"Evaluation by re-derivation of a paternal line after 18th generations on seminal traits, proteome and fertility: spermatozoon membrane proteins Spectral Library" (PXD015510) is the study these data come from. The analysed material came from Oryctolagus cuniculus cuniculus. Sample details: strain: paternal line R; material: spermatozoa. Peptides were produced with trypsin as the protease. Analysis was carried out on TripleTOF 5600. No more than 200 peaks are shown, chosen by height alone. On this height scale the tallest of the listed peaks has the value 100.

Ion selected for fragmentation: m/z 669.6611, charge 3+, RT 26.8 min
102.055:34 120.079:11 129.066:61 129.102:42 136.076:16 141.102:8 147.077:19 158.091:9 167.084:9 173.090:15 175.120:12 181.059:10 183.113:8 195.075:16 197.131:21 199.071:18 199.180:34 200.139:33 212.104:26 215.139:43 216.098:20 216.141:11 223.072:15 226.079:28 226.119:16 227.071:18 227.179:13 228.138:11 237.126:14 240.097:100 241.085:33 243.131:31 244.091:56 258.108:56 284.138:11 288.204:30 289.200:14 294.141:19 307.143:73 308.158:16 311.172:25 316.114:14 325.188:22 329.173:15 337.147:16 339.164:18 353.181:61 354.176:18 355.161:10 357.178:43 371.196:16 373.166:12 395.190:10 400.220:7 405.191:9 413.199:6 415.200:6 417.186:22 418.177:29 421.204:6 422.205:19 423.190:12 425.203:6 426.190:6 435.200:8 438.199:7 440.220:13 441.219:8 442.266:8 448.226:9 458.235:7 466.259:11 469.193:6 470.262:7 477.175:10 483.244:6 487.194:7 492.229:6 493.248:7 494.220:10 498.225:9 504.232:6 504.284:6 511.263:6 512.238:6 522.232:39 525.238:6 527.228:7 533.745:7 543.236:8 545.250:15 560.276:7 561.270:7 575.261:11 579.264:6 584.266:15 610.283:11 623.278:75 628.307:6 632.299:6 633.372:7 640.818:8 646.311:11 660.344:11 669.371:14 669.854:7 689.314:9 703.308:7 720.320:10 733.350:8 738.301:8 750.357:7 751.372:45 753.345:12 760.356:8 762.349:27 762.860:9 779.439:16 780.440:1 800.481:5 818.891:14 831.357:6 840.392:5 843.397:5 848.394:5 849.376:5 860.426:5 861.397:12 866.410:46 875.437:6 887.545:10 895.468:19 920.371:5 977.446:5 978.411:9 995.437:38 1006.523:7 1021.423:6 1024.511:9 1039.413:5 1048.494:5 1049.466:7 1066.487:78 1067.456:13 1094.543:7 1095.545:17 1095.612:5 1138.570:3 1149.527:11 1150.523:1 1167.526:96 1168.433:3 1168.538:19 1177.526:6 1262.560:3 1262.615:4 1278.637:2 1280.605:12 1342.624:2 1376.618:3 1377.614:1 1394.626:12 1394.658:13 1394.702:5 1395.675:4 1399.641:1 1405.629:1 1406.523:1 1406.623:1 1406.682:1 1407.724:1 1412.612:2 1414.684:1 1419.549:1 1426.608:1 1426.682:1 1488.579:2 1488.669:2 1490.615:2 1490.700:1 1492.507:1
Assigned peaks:
307.143,y2
435.200,y3
522.232,y4
623.278,y5
751.372,y6
866.410,y7
995.437,y8
498.225,y8++
1066.487,y9
533.745,y9++
1167.526,y10
584.266,y10++
1280.605,y11
640.818,y11++
1394.658,y12
762.349,y13++
818.891,y14++
875.437,y15++
258.108,b2
371.196,b3
129.102,y1-H2O
418.177,y3-NH3
848.394,y7-H2O
849.376,y7-NH3
977.446,y8-H2O
978.411,y8-NH3
1049.466,y9-NH3
525.238,y9-NH3++
1149.527,y10-H2O
575.261,y10-H2O++
1262.615,y11-H2O
632.299,y11-NH3++
689.314,y12-NH3++
753.345,y13-H2O++
240.097,b2-H2O
241.085,b2-NH3
353.181,b3-H2O
466.259,b4-H2O
102.055,a1
173.090,internal TA
215.139,internal LT
216.098,internal SQ
226.079,internal EN-H2O
243.131,internal IE
244.091,internal EN
316.114,internal AED
339.164,internal IEN-H2O
357.178,internal IEN
400.220,internal NLTA
470.262,internal LIEN
477.175,internal TSQC[Carbamidomethyl]
216.141,internal LT isotope
1150.523,y10-H2O isotope
1168.538,y10 isotope
Best candidate: EQLIENLTAEDKTSQC[Carbamidomethyl]K (secure)
PTMs: carbamidomethylation on C16
Explained intensity: 53%
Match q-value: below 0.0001
Source protein: L-lactate dehydrogenase (LDHC, G1TIS1)
Species: Oryctolagus cuniculus
Observed mass: 2005.961 Da
Order taken from the database: E1-Q2, C16-K17